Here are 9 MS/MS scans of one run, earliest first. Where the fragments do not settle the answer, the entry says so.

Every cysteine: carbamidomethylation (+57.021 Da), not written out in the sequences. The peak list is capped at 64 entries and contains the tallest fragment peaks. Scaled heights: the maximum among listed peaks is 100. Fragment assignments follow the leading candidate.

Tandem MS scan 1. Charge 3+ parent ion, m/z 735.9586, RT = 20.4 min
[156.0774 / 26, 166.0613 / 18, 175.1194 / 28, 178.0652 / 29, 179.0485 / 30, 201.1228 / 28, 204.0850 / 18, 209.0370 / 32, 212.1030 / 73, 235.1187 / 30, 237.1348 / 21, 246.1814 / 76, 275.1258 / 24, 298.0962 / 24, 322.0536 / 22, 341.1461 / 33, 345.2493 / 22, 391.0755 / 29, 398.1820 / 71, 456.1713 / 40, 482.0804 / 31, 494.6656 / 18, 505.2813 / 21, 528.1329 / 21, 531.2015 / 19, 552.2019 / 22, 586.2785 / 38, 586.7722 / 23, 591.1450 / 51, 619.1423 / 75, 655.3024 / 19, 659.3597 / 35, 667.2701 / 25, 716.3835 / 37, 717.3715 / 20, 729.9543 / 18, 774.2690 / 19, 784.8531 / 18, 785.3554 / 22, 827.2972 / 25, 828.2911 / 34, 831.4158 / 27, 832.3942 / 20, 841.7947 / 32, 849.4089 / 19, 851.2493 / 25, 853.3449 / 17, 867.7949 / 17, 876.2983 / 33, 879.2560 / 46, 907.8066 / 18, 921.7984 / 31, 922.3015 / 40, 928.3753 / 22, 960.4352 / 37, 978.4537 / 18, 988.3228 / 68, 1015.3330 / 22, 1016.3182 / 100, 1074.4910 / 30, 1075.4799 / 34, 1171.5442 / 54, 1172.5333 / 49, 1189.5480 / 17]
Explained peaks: {"246.18": "y2", "345.25": "y3", "505.28": "y4", "849.41": "y8", "978.45": "y9", "1189.55": "y11", "1015.33": "b7", "659.36": "y6-H2O", "716.38": "y7-H2O", "832.39": "y8-NH3", "960.44": "y9-H2O", "1074.49": "y10-H2O", "1075.48": "y10-NH3", "1171.54": "y11-H2O", "1172.53": "y11-NH3", "586.28": "y11-H2O(2+)", "586.77": "y11-NH3(2+)", "655.30": "y12-NH3(2+)", "784.85": "y14-H2O(2+)", "785.36": "y14-NH3(2+)", "841.79": "b14-NH3(2+)", "921.80": "b15-NH3(2+)", "341.15": "internal-PNE", "398.18": "internal-HPY", "456.17": "internal-PNED", "922.30": "b15-NH3(2+)+i"}
Candidates, best first:
#1 CCCHPYHPNEDGTACVVK as its M+2 isotope (toss-up)
#2 CCCHPYHPN[Deamidated]EDGTACVVK as its M+1 isotope (long shot)
The extra dalton could be deamidation or an isotope peak.
Measured neutral mass: 2204.854 Da (M+2 peak)

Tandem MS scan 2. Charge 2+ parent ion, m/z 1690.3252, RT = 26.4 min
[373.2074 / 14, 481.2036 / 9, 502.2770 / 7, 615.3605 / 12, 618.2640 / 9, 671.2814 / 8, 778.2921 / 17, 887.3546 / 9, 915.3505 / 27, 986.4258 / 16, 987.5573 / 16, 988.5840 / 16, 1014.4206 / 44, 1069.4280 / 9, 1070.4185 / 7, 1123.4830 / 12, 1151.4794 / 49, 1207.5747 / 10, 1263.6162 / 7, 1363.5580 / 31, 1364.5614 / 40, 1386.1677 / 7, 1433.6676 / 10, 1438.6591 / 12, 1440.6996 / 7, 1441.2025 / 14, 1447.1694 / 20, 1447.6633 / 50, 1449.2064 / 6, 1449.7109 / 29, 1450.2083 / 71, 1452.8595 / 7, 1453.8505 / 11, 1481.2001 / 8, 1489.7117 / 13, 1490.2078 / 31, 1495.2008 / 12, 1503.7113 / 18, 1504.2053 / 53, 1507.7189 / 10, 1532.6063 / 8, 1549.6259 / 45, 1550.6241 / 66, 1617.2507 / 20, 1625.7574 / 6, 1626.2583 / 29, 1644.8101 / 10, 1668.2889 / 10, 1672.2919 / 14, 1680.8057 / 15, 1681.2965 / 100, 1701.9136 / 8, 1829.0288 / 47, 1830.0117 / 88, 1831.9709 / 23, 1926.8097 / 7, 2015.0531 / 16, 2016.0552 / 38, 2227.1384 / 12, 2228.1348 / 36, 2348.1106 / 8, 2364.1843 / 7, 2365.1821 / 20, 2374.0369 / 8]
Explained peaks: {"373.21": "y3", "987.56": "y9", "1829.03": "y17", "2015.05": "y19", "2227.14": "y21", "2364.18": "y22", "1449.21": "y26(2+)", "481.20": "b4", "618.26": "b5", "778.29": "b6", "915.35": "b7", "1014.42": "b8", "1151.48": "b9", "1363.56": "b11", "1549.63": "b13", "1440.70": "y26-NH3(2+)", "2374.04": "b21-NH3", "887.35": "a7", "986.43": "a8", "1123.48": "a9", "1680.81": "p-NH3(2+)", "502.28": "internal-PPGIH", "615.36": "internal-PPGIHI", "1364.56": "b11+i", "1441.20": "y26-NH3(2+)+i", "1449.71": "y26(2+)+i", "1450.21": "y26(2+)+2i", "1550.62": "b13+i", "1681.30": "p-NH3(2+)+i", "2016.06": "y19+i", "2228.13": "y21+i", "2365.18": "y22+i"}
Candidates, best first:
#1 HVEDHCHVHPDADGYRPPVATPPGIHIPEK as its M+2 isotope (very likely)
Measured neutral mass: 3378.636 Da (M+2 peak)

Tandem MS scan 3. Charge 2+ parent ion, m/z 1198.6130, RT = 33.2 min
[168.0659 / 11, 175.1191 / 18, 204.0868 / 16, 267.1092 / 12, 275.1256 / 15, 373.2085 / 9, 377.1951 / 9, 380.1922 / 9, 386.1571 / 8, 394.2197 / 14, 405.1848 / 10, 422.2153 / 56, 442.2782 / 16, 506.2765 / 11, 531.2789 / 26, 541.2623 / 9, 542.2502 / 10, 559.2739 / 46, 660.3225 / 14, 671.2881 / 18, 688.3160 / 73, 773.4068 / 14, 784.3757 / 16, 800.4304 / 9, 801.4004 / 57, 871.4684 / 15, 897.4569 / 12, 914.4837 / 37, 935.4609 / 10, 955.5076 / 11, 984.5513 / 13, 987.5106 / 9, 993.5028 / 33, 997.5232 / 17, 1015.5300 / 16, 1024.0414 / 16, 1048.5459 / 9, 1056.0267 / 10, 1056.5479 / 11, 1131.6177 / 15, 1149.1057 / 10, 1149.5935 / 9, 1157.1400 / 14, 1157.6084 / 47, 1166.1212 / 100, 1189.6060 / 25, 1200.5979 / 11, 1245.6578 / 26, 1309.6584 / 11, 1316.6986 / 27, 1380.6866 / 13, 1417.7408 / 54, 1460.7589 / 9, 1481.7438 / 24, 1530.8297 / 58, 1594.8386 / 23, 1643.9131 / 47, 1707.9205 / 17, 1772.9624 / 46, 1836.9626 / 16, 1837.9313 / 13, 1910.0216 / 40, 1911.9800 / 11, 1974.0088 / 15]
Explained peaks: {"175.12": "y1", "506.28": "y4", "935.46": "y8", "1048.55": "y9", "1309.66": "y11", "1380.69": "y12", "1481.74": "y13", "1594.84": "y14", "1707.92": "y15", "1836.96": "y16", "1974.01": "y17", "987.51": "y17(2+)", "422.22": "b4", "559.27": "b5", "688.32": "b6", "801.40": "b7", "914.48": "b8", "1015.53": "b9", "1460.76": "b13", "442.28": "y4-CH4SO", "800.43": "y7-CH4SO", "871.47": "y8-CH4SO", "984.55": "y9-CH4SO", "1131.62": "y10-CH4SO", "1245.66": "y11-CH4SO", "1316.70": "y12-CH4SO", "1417.74": "y13-CH4SO", "1530.83": "y14-CH4SO", "1643.91": "y15-CH4SO", "1772.96": "y16-CH4SO", "1910.02": "y17-CH4SO", "955.51": "y17-CH4SO(2+)", "405.18": "b4-NH3", "541.26": "b5-H2O", "542.25": "b5-NH3", "671.29": "b6-NH3", "784.38": "b7-NH3", "897.46": "b8-NH3", "997.52": "b9-H2O", "394.22": "a4", "531.28": "a5", "660.32": "a6", "773.41": "a7", "1166.12": "p-CH4SO(2+)", "1189.61": "p-NH3(2+)", "267.11": "internal-HE", "275.13": "internal-HH", "380.19": "internal-HEI"}
Candidates, best first:
#1 NGLHHEILTANFLAQTEALM[Oxidation]R as its M+1 isotope (near certain)
Source protein: Glucose-6-phosphate isomerase (M513_06373, A0A085M671); Position in protein: 568-588; Measured neutral mass: 2395.211 Da (M+1 peak)

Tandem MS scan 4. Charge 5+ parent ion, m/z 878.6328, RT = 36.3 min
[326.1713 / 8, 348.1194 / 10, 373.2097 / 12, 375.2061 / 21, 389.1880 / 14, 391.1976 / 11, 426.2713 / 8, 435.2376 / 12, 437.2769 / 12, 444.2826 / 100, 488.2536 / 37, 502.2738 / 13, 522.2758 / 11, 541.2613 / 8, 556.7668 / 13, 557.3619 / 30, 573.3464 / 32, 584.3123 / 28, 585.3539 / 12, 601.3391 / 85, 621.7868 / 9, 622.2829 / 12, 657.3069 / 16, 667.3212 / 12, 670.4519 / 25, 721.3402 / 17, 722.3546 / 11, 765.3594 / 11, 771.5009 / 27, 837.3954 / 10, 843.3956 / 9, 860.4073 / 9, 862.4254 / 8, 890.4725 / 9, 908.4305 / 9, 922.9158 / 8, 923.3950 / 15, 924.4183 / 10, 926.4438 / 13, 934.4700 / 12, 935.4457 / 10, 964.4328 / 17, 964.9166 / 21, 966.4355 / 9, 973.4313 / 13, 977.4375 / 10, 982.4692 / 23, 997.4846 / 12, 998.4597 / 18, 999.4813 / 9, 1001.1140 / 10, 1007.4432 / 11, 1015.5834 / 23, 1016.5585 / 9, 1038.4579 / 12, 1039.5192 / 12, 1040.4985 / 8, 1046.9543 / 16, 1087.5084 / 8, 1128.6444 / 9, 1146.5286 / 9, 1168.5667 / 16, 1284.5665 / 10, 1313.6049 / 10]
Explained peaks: {"444.28": "y4", "557.36": "y5", "670.45": "y6", "771.50": "y7", "1015.58": "y9", "1128.64": "y10", "435.24": "b4", "997.48": "b9", "621.79": "b11(2+)", "1313.60": "b12", "657.31": "b12(2+)", "721.34": "b13(2+)", "922.92": "b17(2+)", "973.43": "b18(2+)", "1046.95": "b19(2+)", "1087.51": "b30(3+)", "426.27": "y4-H2O", "964.43": "b18-H2O(2+)", "964.92": "b18-NH3(2+)", "1038.46": "b19-NH3(2+)", "373.21": "internal-ISTA", "667.32": "internal-PTAM[Oxidation]HI", "622.28": "b11(2+)+i"}
Candidates, best first:
#1 TPVHPNDHVNMAQSSNDTFPTAM[Oxidation]HISTAIEIDQ[Deamidated]TLLPSLK as its M+1 isotope (likely)
#2 TPVHPNDHVNMAQSSNDTFPTAM[Oxidation]HISTAIEIDQTLLPSLK as its M+2 isotope (long shot)
The extra dalton could be deamidation or an isotope peak.
Measured neutral mass: 4388.128 Da (M+1 peak)

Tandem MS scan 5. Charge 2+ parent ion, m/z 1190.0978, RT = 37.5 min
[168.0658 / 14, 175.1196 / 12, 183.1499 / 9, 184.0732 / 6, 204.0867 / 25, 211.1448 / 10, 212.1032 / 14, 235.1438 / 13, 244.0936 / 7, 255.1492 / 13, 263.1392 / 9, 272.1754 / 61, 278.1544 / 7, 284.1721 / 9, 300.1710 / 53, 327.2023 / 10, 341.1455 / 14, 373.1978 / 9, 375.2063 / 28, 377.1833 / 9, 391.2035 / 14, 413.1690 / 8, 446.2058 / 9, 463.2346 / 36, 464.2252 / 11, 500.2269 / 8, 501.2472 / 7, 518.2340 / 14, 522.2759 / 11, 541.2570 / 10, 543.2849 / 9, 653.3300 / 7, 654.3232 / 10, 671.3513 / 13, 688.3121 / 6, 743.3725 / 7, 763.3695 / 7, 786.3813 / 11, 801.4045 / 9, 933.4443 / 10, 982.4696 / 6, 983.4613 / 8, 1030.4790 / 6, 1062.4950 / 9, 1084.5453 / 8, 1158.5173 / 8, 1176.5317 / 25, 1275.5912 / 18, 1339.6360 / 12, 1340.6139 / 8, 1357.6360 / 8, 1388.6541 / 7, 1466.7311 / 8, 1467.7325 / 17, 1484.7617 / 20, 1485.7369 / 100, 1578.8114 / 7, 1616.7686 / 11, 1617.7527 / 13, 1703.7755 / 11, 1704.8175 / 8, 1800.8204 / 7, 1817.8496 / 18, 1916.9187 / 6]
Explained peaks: {"284.17": "y2", "543.28": "y5", "671.35": "y6", "786.38": "y7", "933.44": "y8", "1062.50": "y9", "1176.53": "y10", "1275.59": "y11", "1388.65": "y12", "1485.74": "y13", "743.37": "y13(2+)", "1616.77": "y14", "1703.78": "y15", "1817.85": "y16", "1916.92": "y17", "300.17": "b2", "463.23": "b3", "763.37": "b6", "653.33": "y6-H2O", "654.32": "y6-NH3", "1158.52": "y10-H2O", "1467.73": "y13-H2O", "1800.82": "y16-NH3", "272.18": "a2", "183.15": "internal-PI-CO", "211.14": "internal-PI", "235.14": "internal-YV-CO", "244.09": "internal-NE", "263.14": "internal-YV", "327.20": "internal-IVN", "377.18": "internal-YVN"}
Candidates, best first:
#1 WIYVNSMPIVNEFN[Deamidated]QSTAHK (very likely)
Source protein: Protein disulfide-isomerase (M513_06612, A0A085N2H7); Position in protein: 224-243; Measured neutral mass: 2378.181 Da

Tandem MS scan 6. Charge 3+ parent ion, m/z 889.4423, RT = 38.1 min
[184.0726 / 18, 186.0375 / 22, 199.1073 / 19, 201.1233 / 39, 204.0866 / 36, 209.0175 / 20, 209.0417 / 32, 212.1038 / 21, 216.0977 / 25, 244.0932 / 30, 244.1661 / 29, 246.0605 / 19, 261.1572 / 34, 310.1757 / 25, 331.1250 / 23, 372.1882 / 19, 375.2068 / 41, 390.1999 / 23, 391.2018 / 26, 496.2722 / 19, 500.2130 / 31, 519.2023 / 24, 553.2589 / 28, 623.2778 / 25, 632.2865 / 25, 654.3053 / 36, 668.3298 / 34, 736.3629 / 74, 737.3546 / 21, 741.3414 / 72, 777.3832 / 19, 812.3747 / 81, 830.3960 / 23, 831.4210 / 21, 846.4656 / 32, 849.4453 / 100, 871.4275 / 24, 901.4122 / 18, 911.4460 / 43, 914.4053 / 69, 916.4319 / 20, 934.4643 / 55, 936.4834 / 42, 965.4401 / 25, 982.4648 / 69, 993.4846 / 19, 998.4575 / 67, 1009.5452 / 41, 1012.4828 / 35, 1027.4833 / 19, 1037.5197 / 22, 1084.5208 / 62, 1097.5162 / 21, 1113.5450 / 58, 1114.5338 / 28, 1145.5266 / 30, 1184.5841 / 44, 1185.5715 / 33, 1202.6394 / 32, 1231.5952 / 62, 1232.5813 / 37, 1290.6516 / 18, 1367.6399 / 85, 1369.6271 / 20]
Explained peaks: {"310.18": "y2", "496.27": "y4", "914.41": "y8", "1027.48": "y9", "1084.52": "y10", "1231.60": "y11", "846.47": "b8", "668.33": "b12(2+)", "901.41": "y16-H2O(2+)"}
Candidates, best first:
#1 KFLESAGLIDNM[Oxidation]VFGITSDDSVYK as its M+1 isotope (very likely)
Source protein: Protein disulfide-isomerase (M513_06612, A0A085N2H7); Position in protein: 167-190; Measured neutral mass: 2665.305 Da (M+1 peak)

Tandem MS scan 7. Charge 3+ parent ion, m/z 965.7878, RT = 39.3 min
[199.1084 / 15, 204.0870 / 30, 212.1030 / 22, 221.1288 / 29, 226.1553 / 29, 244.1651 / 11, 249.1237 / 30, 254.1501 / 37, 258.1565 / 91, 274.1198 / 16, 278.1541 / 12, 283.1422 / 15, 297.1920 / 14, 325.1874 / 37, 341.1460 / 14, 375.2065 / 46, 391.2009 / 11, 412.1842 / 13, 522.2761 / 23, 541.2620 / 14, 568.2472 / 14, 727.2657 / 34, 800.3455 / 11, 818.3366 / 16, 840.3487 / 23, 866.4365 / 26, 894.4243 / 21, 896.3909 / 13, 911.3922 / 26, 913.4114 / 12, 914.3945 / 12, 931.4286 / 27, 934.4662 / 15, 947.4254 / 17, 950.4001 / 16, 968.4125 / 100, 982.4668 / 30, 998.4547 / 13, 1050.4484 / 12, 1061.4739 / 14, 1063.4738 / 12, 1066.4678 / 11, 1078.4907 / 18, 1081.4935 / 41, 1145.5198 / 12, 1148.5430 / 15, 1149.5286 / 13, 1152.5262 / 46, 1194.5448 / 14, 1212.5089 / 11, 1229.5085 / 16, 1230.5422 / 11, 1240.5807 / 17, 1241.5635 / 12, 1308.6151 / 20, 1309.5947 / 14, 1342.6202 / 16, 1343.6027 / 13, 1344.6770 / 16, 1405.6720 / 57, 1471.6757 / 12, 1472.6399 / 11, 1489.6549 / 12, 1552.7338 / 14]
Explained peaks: {"727.27": "y5", "840.35": "y6", "911.39": "y7", "968.41": "y8", "1081.49": "y9", "541.26": "y9(2+)", "1152.53": "y10", "1308.62": "y12", "1405.67": "y13", "1552.73": "y14", "249.12": "b2", "412.18": "b3", "1066.47": "b10", "1229.51": "b11", "1342.62": "b12", "1489.65": "b13", "258.16": "y2-H2O", "950.40": "y8-H2O", "1063.47": "y9-H2O", "568.25": "y10-NH3(2+)", "1212.51": "b11-NH3", "1471.68": "b13-H2O", "1472.64": "b13-NH3", "221.13": "a2", "254.15": "internal-PGV", "274.12": "internal-IC", "325.19": "internal-PGVA"}
Candidates, best first:
#1 TFYPGQGNNSYIFPGVALGAICCMTR as its M+1 isotope (near certain)
Measured neutral mass: 2894.342 Da (M+1 peak)

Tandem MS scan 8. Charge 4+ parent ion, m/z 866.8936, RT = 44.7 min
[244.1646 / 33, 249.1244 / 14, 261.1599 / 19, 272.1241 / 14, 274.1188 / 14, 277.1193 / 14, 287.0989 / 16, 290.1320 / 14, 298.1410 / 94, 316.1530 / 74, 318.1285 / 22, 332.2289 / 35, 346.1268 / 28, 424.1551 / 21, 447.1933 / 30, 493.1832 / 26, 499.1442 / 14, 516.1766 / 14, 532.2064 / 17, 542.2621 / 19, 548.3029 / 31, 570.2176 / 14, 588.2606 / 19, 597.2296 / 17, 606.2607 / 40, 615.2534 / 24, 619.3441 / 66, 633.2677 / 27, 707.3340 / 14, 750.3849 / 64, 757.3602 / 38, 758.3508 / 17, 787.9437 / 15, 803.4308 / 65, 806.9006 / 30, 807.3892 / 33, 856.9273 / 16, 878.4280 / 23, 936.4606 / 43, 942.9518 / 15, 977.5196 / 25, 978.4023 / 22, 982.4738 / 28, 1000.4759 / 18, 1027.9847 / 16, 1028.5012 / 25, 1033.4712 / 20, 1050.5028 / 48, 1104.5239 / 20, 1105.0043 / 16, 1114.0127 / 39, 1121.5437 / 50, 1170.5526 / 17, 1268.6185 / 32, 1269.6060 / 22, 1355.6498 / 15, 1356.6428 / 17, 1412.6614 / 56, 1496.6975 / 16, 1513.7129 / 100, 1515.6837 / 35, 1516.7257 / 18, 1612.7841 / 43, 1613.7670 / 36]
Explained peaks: {"332.23": "y3", "548.30": "y5", "619.34": "y6", "750.38": "y7", "936.46": "y8", "1050.50": "y9", "1121.54": "y10", "1268.62": "y11", "1355.65": "y12", "1412.66": "y13", "1513.71": "y14", "757.36": "y14(2+)", "1612.78": "y15", "806.90": "y15(2+)", "1027.98": "y20(2+)", "1114.01": "y22(2+)", "1170.55": "y23(2+)", "316.15": "b3", "447.19": "b4", "633.27": "b5", "978.40": "b8", "1033.47": "y9-NH3", "1104.52": "y10-NH3", "1496.70": "y14-NH3", "1105.00": "y22-H2O(2+)", "298.14": "b3-H2O", "615.25": "b5-H2O", "249.12": "internal-EF-CO", "261.16": "internal-FL", "272.12": "internal-GDV", "274.12": "internal-WS", "277.12": "internal-EF", "287.10": "internal-N[Deamidated]GN", "290.13": "internal-MW-CO", "318.13": "internal-MW", "346.13": "internal-SEE", "532.21": "internal-WSEE", "1356.64": "y12+i"}
Candidates, best first:
#1 DSIMWSEEFLGN[Deamidated]GNGDVVTGSFANWMATDGKK (likely)
#2 DSIMWSEEFLGNGN[Deamidated]GDVVTGSFANWMATDGKK (long shot)
Source protein: Tyrosinase copper-binding domain-containing protein (M513_03173, A0A085N949); Position in protein: 230-261; Measured neutral mass: 3463.545 Da

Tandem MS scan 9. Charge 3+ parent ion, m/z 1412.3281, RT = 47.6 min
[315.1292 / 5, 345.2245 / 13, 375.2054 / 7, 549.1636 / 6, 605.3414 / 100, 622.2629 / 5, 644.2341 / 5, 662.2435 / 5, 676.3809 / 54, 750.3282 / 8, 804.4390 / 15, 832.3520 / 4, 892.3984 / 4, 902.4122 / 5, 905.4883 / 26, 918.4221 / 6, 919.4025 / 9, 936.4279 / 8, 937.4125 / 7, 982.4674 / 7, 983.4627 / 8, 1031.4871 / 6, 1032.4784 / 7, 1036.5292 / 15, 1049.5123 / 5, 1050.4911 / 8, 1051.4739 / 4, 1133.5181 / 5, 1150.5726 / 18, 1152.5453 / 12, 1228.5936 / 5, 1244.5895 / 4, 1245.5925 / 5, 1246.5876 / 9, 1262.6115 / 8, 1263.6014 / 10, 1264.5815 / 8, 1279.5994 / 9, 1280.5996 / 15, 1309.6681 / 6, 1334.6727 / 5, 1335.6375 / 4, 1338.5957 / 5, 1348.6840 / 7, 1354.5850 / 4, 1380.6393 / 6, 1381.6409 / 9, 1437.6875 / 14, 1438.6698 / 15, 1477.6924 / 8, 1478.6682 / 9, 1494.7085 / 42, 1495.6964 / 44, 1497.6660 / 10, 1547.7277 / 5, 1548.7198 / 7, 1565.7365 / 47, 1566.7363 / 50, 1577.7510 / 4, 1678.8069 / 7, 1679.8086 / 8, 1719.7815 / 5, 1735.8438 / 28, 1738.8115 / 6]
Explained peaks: {"345.22": "y3", "605.34": "y5", "676.38": "y6", "804.44": "y7", "905.49": "y8", "1036.53": "y9", "1150.57": "y10", "1279.60": "y11", "1437.69": "y13", "1494.71": "y14", "1565.74": "y15", "1678.81": "y16", "1735.84": "y17", "622.26": "b6", "750.33": "b7", "936.43": "b9", "1049.51": "b10", "1263.60": "b12", "1577.75": "b15", "1477.69": "y14-NH3", "1547.73": "y15-H2O", "1548.72": "y15-NH3", "918.42": "b9-H2O", "919.40": "b9-NH3", "1031.49": "b10-H2O", "1032.48": "b10-NH3", "1245.59": "b12-H2O", "1246.59": "b12-NH3", "315.13": "internal-AQD", "1280.60": "y11+i", "1566.74": "y15+i", "1679.81": "y16+i"}
Candidates, best first:
#1 LCGSGFQSVIN[Deamidated]VAQDFLTGDCDIGIAGGTENMTQAPYAVR as its M+1 isotope (toss-up)
#2 LCGSGFQSVINVAQDFLTGDCDIGIAGGTENMTQAPYAVR as its M+2 isotope (long shot)
#3 LCGSGFQSVINVAQ[Deamidated]DFLTGDCDIGIAGGTENMTQAPYAVR as its M+1 isotope (long shot)
The extra dalton could be deamidation or an isotope peak.
Source protein: Acetyl-CoA C-acetyltransferase (M513_10372, A0A085NEL3); Position in protein: 91-130; Measured neutral mass: 4233.962 Da (M+1 peak)

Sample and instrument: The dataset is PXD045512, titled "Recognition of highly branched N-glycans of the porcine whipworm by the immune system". Sampled organism(s): Trichuris suis. Protein digestion was performed with trypsin. Acquisition instrument: Q Exactive.